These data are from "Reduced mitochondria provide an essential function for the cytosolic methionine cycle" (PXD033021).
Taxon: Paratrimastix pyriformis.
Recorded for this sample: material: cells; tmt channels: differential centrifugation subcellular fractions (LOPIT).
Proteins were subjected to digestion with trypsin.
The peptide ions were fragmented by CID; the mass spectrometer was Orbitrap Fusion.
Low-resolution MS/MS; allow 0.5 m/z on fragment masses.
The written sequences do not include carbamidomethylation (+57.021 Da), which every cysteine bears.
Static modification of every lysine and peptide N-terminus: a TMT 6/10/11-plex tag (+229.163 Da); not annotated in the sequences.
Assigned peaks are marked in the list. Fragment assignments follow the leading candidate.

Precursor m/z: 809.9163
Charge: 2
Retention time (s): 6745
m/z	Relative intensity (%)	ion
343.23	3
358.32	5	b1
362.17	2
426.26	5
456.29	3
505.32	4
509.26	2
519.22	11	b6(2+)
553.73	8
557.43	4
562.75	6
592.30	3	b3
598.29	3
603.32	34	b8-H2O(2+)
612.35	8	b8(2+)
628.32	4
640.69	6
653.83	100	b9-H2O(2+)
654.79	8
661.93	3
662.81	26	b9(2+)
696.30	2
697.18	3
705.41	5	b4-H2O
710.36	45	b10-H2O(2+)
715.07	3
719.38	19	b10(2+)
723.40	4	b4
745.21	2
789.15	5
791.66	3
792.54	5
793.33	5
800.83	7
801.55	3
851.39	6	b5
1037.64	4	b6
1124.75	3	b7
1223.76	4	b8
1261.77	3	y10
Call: QPHMQWSVTLY
Probability correct: 99%
Monoisotopic mass: 1617.8176 Da
Precursor error: +0.3 ppm
Matched intensity: 74%
Bonds covered: 9 of 10
From protein: Ribosome production factor 1 (PAPYR_6219, A0ABQ8UI52)
Position in protein: 1349-1359
Taxon: Paratrimastix pyriformis
Precursor neutral mass: 1617.818 Da
Peptide ends: one end was not made by the enzyme
Order not fixed by the main ion series: P2-H3